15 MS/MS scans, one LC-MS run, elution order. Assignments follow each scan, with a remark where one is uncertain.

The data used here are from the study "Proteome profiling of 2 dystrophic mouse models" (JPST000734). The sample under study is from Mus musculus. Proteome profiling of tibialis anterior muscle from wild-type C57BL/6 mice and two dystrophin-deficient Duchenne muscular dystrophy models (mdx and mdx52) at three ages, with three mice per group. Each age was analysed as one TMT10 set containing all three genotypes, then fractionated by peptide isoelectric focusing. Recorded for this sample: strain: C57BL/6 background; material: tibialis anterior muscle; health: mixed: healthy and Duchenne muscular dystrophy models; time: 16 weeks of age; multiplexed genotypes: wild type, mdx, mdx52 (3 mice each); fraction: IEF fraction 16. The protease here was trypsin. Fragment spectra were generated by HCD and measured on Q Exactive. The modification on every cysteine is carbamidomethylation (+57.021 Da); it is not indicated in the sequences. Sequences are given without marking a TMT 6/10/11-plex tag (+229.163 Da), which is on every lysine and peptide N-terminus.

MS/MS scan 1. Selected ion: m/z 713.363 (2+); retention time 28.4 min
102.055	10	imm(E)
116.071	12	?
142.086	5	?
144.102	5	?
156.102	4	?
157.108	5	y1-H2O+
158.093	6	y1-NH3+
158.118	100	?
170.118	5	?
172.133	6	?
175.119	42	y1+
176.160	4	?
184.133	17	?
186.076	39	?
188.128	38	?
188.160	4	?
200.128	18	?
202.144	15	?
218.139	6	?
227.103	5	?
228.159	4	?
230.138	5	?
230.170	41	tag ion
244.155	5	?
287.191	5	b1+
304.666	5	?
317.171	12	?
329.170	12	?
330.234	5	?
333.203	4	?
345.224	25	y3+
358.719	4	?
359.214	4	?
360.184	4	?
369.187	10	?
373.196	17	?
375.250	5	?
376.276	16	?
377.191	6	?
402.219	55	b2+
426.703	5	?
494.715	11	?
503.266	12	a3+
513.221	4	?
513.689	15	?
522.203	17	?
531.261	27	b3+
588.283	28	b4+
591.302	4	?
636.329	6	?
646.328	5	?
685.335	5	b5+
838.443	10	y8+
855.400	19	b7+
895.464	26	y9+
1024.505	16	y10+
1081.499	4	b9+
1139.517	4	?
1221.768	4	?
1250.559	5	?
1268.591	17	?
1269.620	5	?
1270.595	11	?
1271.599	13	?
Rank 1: GDEGPP[Oxidation]GPEGLR (more likely than not)

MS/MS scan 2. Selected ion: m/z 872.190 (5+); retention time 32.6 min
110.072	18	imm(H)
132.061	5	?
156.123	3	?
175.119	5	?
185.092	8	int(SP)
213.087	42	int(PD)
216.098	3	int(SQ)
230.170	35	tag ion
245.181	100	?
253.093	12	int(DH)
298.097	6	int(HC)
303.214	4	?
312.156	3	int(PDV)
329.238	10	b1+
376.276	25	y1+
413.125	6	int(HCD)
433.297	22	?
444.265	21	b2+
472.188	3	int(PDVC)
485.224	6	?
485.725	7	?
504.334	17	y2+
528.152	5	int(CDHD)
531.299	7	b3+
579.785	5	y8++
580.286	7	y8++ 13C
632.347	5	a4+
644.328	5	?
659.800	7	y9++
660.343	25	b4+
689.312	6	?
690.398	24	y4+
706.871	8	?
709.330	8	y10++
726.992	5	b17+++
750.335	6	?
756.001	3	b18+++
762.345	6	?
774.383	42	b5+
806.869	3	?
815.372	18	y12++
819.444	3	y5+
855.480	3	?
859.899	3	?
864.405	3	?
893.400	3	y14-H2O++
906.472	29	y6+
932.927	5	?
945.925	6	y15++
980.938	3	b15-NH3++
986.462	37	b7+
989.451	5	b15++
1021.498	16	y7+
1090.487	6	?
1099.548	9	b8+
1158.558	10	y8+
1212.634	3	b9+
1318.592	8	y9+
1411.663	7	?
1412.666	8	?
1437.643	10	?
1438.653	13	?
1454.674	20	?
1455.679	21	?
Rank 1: VDSENPDILTHCDHDSNSQASSSPDVCHDSEGEQK isolated at M+2 (highly likely)
Bond coverage: 22 of 34

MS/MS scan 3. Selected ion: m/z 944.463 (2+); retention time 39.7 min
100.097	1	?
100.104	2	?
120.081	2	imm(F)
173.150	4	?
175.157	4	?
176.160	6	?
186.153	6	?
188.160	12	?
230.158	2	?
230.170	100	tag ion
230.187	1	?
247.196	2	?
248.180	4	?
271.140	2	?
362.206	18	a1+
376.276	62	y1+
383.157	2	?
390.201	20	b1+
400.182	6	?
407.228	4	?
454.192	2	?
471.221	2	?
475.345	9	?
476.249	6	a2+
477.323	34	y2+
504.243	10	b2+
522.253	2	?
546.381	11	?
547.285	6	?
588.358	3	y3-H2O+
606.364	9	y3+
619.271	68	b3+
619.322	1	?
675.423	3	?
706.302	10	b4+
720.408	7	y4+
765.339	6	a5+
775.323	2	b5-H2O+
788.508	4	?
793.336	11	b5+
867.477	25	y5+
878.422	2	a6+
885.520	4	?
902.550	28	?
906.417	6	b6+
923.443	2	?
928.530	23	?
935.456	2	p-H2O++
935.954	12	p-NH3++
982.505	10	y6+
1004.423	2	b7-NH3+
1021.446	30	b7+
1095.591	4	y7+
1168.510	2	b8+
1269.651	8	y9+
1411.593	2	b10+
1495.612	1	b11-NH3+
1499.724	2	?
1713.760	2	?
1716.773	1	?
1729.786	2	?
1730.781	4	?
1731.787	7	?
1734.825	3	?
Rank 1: CNDSSLDFNETK (almost certain)
Bond coverage: 11 of 11
Peptide ends: one end was not made by the enzyme

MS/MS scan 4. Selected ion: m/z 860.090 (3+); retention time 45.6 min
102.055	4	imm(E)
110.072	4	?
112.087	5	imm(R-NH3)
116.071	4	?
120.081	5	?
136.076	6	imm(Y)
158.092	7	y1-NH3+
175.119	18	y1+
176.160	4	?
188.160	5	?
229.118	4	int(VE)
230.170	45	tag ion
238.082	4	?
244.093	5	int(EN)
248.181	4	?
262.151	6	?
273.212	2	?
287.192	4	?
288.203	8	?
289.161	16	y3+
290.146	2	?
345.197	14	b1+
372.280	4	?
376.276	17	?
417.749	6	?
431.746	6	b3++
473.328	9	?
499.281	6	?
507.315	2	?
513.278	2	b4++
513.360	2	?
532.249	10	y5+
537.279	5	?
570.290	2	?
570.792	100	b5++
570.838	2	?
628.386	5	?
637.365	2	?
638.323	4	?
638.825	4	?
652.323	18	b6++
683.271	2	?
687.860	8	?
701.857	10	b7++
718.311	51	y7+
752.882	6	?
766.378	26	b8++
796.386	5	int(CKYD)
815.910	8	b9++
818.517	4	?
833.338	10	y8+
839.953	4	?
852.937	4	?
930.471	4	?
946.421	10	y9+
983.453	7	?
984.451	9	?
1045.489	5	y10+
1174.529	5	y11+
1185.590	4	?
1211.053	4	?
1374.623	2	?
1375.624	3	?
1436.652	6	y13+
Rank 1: DCKYDYVEVIDGENEGGR isolated at M+2 (highly likely)
Bond coverage: 13 of 17

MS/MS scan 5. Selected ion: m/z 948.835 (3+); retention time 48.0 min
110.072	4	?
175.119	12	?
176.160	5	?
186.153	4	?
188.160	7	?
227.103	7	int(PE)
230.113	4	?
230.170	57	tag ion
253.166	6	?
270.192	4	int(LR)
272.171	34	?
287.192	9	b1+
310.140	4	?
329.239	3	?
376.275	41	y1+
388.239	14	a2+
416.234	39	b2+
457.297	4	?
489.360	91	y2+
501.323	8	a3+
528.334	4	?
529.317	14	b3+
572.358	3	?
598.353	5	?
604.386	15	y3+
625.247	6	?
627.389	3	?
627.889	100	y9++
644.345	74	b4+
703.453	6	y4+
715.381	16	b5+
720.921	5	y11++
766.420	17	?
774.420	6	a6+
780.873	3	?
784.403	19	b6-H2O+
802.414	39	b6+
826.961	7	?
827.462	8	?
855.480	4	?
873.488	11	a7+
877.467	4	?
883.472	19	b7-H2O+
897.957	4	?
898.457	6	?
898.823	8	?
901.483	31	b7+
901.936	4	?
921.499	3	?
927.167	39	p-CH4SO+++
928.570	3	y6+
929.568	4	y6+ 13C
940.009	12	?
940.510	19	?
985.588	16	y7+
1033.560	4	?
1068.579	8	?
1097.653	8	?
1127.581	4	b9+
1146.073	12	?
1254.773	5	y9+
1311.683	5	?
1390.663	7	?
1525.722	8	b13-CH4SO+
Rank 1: GEIDASVPEM[Oxidation]EADLRGPQVDIK isolated at M+1 (almost certain)
Bond coverage: 16 of 21

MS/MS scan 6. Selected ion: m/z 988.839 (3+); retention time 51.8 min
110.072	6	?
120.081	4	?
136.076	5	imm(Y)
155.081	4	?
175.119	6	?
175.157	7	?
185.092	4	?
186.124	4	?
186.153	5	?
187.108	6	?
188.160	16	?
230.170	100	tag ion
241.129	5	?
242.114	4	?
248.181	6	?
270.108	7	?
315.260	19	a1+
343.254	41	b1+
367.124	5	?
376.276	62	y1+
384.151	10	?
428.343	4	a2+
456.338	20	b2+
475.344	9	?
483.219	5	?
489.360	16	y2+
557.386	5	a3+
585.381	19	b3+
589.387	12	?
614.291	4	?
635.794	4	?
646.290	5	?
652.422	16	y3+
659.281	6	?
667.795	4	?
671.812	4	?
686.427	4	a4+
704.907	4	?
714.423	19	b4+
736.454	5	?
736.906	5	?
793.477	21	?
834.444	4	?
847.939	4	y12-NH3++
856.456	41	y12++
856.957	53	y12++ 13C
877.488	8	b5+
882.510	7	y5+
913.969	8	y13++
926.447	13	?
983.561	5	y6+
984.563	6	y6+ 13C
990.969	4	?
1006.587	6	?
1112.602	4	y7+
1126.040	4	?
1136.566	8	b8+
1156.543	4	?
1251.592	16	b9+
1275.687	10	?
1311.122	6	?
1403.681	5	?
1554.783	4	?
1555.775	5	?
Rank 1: LLEEYSGDDTRNVEETTEYLK isolated at M+2 (highly likely) or LLEEYSGDDTRN[Deamidated]VEETTEYLK isolated at M+1 (less likely)
Bond coverage: 13 of 20

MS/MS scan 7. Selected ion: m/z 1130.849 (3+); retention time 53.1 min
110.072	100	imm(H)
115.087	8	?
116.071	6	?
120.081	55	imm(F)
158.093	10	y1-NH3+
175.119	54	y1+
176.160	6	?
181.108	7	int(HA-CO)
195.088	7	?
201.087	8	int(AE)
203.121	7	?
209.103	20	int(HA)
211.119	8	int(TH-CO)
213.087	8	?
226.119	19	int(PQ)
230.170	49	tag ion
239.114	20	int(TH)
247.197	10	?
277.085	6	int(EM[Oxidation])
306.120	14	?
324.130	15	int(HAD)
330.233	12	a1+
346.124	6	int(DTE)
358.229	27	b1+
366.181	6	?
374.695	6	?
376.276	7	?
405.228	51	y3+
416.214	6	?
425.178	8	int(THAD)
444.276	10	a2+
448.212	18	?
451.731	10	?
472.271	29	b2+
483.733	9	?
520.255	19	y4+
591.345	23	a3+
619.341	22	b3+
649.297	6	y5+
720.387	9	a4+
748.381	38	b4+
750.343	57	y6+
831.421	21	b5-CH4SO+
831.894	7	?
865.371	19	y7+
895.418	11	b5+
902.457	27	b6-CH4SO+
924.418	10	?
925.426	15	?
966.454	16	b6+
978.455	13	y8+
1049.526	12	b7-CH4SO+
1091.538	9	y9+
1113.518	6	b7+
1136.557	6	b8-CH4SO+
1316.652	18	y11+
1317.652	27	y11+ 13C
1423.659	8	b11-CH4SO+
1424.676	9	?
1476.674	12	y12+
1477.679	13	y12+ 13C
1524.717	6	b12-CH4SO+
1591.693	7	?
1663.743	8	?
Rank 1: QNFEM[Oxidation]AFSSAETHADCPQLLDTEDMVR isolated at M+3 (almost certain)
Bond coverage: 17 of 26

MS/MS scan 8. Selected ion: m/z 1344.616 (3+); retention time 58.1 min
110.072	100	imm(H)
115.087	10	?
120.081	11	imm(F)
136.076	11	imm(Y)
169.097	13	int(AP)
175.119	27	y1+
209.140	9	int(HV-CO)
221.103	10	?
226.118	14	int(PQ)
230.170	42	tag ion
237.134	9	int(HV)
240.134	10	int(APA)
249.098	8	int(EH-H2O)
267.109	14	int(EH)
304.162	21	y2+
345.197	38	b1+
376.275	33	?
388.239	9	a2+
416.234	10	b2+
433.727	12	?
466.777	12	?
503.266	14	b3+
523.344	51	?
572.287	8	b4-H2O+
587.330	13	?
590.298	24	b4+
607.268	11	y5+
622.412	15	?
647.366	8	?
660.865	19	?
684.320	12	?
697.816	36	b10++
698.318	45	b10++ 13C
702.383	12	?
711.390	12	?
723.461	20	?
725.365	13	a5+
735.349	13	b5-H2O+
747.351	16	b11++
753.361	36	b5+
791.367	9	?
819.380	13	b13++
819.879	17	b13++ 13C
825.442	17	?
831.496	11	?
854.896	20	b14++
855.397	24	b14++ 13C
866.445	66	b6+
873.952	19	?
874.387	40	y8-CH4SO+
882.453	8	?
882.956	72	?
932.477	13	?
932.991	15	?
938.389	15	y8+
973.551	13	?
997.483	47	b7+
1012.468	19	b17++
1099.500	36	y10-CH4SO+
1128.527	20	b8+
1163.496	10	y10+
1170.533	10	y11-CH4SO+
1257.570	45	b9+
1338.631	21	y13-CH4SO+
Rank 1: DASSYLMMEHVSGALSDLSFGEAPAAPQPSM[Oxidation]SSEER isolated at M+2 (highly likely) or DASSYLMMEHVSGALSDLSFGEAPAAPQP[Oxidation]SMSSEER isolated at M+2 (less likely)
Bond coverage: 19 of 35

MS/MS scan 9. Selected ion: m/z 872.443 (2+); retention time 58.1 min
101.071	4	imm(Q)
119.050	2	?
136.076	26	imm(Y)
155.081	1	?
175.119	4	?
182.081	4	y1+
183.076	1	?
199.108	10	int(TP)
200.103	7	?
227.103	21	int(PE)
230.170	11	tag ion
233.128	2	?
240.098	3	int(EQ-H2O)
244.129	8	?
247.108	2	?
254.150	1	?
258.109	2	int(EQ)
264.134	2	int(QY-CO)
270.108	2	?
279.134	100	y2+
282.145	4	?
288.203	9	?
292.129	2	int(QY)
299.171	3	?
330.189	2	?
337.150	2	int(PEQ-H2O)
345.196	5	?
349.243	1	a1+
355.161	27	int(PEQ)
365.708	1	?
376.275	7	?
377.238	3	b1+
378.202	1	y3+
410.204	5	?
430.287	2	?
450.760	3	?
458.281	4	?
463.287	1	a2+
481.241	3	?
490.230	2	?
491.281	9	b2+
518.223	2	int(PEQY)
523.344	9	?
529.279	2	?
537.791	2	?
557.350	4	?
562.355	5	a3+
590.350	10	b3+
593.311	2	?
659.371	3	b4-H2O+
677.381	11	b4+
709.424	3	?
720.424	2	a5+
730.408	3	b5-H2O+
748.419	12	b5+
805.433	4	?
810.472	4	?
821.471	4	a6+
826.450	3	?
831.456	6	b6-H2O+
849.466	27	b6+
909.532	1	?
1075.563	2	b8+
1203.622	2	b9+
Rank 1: FNVSATPEQYVPY (almost certain)
Bond coverage: 11 of 12
Peptide ends: one end was not made by the enzyme

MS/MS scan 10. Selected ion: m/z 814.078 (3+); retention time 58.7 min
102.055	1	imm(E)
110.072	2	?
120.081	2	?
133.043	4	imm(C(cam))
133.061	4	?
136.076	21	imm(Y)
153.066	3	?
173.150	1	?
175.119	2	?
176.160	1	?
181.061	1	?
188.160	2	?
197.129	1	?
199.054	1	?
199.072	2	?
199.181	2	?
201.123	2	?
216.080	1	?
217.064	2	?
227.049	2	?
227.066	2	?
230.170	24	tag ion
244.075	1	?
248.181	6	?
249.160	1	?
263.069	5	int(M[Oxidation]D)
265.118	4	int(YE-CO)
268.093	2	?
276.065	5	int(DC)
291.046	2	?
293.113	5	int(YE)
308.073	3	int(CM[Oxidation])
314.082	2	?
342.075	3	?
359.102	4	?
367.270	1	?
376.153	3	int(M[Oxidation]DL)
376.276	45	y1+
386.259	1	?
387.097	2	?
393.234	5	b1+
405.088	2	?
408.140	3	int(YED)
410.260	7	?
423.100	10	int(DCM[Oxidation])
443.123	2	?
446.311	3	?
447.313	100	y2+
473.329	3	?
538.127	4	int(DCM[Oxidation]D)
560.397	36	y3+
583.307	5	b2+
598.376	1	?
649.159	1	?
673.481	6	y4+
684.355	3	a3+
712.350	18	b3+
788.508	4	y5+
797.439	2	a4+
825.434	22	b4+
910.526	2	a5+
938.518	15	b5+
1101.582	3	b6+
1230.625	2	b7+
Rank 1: YW[Trp->Kynurenin]ELIYEDCM[Oxidation]DLIAK (highly likely)
Bond coverage: 12 of 14

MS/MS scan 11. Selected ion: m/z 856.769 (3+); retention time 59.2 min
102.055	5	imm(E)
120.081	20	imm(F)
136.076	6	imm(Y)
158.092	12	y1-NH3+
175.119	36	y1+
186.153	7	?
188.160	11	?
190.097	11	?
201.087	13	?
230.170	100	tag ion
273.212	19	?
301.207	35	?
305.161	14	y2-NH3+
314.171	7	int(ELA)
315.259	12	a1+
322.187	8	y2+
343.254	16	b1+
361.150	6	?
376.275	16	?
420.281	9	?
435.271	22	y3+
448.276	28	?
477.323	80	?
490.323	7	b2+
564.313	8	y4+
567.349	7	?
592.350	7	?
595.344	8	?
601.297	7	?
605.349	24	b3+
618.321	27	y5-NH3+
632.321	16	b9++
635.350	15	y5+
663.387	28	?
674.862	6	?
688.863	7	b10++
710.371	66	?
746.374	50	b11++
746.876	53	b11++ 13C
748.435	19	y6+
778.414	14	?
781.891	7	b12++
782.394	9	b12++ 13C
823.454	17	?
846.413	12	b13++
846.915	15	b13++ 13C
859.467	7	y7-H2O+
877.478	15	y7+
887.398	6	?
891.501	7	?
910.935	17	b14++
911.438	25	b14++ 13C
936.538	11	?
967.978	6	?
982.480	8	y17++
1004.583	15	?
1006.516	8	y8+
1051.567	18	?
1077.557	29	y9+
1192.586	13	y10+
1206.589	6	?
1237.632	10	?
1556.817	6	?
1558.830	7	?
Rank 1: IFDRNAD[Dehydrated]GYIDAEELAEIFR (more likely than not)

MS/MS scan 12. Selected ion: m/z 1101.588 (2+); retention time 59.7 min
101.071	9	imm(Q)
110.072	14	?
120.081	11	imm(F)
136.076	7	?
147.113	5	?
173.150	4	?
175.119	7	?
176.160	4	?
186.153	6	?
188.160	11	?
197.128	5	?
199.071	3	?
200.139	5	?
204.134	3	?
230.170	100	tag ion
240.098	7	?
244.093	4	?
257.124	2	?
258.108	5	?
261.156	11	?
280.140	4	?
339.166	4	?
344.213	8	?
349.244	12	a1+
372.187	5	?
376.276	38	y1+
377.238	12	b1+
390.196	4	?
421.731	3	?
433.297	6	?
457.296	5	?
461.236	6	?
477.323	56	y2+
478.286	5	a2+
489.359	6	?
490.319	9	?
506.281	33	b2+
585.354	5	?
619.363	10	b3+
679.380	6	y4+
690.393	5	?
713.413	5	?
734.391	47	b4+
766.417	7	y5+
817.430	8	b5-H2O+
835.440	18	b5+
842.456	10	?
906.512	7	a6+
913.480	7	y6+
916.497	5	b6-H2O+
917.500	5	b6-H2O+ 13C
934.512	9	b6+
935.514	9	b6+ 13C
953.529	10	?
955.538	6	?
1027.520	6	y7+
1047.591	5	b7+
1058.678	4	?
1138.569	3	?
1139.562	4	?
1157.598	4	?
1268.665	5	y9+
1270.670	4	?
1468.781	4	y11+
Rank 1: FQ[Deamidated]LDTVLQNFSSDTK (almost certain)
Bond coverage: 13 of 14

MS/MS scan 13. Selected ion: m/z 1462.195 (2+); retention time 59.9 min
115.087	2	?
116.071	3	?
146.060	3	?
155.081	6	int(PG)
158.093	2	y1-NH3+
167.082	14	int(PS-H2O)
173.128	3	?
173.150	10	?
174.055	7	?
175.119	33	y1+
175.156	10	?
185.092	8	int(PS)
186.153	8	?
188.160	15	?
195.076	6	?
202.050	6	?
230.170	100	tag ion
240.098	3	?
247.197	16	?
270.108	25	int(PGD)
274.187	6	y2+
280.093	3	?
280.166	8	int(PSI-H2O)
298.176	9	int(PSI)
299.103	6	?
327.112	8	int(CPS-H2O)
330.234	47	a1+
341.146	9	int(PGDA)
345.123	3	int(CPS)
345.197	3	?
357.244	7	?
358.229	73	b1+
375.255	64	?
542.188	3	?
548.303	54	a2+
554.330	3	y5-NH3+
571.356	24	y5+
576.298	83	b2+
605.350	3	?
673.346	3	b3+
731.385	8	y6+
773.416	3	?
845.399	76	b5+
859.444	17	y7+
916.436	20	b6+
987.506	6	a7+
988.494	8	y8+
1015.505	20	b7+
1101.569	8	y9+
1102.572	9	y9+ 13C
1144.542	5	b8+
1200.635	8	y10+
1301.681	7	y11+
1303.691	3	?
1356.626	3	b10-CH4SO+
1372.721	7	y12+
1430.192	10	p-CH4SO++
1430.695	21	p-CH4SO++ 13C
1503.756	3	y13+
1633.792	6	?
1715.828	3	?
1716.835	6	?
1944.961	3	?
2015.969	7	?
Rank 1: QW[Dioxidation]PGDAVEM[Oxidation]EMATVLEQCPSIVR (highly likely)
Bond coverage: 18 of 22

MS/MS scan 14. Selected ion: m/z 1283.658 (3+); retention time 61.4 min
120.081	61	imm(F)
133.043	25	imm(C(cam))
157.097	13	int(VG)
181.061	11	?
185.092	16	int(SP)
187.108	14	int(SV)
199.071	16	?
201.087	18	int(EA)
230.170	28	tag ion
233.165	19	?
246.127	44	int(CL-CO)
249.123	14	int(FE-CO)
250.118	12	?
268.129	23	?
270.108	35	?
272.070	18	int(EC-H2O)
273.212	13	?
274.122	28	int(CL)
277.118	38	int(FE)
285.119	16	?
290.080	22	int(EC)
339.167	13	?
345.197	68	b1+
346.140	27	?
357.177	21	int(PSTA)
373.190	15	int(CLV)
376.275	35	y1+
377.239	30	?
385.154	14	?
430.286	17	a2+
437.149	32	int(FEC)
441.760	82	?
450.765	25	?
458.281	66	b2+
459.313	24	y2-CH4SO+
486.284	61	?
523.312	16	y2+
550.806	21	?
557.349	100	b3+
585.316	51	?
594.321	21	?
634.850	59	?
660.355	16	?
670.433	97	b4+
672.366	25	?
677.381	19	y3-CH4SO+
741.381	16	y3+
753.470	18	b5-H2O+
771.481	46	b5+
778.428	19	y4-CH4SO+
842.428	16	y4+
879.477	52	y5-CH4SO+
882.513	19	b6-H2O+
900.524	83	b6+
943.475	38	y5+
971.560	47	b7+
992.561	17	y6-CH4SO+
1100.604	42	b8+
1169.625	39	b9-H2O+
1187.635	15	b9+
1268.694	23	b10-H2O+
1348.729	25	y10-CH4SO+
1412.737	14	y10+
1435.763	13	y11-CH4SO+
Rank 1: DIVLTEAESVGSSAIFECLVSPSTAITTW[Dioxidation]M[Oxidation]K (highly likely)
Bond coverage: 15 of 30

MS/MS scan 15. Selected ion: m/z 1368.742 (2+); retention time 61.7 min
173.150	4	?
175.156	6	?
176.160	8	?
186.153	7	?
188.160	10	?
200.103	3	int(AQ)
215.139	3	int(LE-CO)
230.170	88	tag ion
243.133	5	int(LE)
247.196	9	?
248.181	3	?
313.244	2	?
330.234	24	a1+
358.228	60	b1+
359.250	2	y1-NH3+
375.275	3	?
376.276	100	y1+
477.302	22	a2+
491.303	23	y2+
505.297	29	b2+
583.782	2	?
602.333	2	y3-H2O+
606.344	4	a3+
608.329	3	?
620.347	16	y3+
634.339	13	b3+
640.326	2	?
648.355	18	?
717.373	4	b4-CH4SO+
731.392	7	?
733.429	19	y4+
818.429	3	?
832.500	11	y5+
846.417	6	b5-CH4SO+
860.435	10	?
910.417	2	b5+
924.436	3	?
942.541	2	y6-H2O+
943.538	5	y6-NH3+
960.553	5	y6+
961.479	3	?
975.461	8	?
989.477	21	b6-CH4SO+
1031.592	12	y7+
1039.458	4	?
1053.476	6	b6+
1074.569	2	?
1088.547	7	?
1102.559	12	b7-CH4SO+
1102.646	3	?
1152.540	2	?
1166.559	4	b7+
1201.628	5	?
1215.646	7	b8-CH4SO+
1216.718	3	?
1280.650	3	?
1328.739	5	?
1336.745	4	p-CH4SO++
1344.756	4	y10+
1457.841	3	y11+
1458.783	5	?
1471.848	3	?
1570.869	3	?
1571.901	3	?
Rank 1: QFEM[Oxidation]EE[Methyl]LILELAAQVLEDK (less likely) or QFE[Methyl]M[Oxidation]EELILELAAQVLEDK (less likely) or QFEM[Oxidation]E[Methyl]ELILELAAQVLEDK (less likely)